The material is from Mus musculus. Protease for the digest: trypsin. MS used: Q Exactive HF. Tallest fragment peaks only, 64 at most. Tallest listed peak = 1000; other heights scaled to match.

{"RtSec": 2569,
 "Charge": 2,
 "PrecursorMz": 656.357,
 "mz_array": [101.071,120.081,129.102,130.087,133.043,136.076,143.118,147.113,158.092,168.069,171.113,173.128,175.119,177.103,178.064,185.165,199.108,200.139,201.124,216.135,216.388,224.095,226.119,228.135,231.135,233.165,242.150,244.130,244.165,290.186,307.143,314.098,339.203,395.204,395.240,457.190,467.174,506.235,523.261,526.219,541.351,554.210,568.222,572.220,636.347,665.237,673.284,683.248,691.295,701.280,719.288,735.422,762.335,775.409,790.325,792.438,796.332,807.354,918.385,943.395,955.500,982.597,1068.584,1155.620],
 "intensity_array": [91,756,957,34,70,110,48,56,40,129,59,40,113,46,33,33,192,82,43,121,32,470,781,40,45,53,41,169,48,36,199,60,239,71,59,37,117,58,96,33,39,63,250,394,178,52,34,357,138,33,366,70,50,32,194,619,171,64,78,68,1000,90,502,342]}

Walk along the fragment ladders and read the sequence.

The uncharged mass of the precursor at m/z 656.357 (2+) is 1310.699 Da.

The y ladder begins at 19.018 (water plus a proton) and is read from the C-terminus:
y1 175.119: +156.101 = R
y3 395.204: +220.085 = tentatively G + Y, order unknown
y4 523.261: +128.057 = Q
y5 636.347: +113.086 = L/I
y6 735.422: +99.075 = V
y7 792.438: +57.016 = G
y8 955.500: +163.062 = Y
y9 1068.584: +113.084 = L/I
y10 1155.620: +87.036 = S
From the last y ion up to MH+: 156.09 = V with the terminal +57.02

These singly charged ions give only part of the sequence: [+57.0215]-VSLYGVLQ<gap 220.085>R. Mass does not tell L from I, so L stands for either.

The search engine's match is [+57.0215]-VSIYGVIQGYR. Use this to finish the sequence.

220.085: GY, 220.085 by calculation
Peptide mass: 1310.698 Da (calculated).

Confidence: 85%
Peak identities: 101.07 = immonium Q | 129.10 = a1 | 136.08 = immonium Y | 158.09 = y1-NH3 | 173.13 = internal-SI-CO | 175.12 = y1 | 201.12 = internal-SI | 216.14 = a2 | 226.12 = b2-H2O | 242.15 = internal-IQ | 244.13 = b2 | 339.20 = b3-H2O | 395.20 = y3 | 506.24 = y4-NH3 | 523.26 = y4 | 636.35 = y5 | 735.42 = y6 | 775.41 = y7-NH3 | 792.44 = y7 | 955.50 = y8 | 1068.58 = y9 | 1155.62 = y10